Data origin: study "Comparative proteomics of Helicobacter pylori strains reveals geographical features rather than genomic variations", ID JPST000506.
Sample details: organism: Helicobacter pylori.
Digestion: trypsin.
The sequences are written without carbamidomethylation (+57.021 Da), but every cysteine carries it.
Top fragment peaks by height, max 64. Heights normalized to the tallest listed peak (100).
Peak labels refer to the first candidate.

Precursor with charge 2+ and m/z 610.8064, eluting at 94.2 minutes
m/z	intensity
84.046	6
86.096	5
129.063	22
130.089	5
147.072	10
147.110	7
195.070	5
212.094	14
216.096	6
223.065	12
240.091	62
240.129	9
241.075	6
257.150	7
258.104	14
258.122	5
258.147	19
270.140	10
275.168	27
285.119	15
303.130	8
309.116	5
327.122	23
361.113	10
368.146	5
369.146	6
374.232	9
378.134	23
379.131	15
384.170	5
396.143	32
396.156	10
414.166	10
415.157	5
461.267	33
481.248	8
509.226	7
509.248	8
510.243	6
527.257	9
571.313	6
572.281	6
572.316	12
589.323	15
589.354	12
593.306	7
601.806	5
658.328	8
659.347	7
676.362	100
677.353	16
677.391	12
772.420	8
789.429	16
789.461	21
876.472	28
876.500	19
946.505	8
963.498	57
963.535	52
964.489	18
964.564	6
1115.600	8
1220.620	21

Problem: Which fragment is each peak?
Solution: y1 +K 147.110, y2 +Q 275.168, y3 +V 374.232, y4 +S 461.267, y5 +Q 589.323, y6 +S 676.362, y7 +L 789.429, y8 +S 876.472, y9 +S 963.498, b2 +EQ 258.104, y2-NH3 258.147, y5-H2O 571.313, y6-NH3 659.347, y7-NH3 772.420, b2-H2O 240.091, b2-NH3 241.075, b3-H2O 327.122, b4-H2O 414.166, precursor-H2O²⁺ 601.806, L/I immonium 86.096

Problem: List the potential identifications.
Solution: EQSSLSQSVQK
Probability: 0.99

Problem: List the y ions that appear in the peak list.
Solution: y1, y2, y3, y4, y5, y6, y7, y8 and y9.

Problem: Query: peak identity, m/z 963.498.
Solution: The peak at m/z 963.498 belongs to y9, i.e. the last 9 residues (SSLSQSVQK), charge 1+.

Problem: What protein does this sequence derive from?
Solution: UPF0323 lipoprotein HP_0232 (HP_0232, O25018, Helicobacter pylori), residues 38 to 48.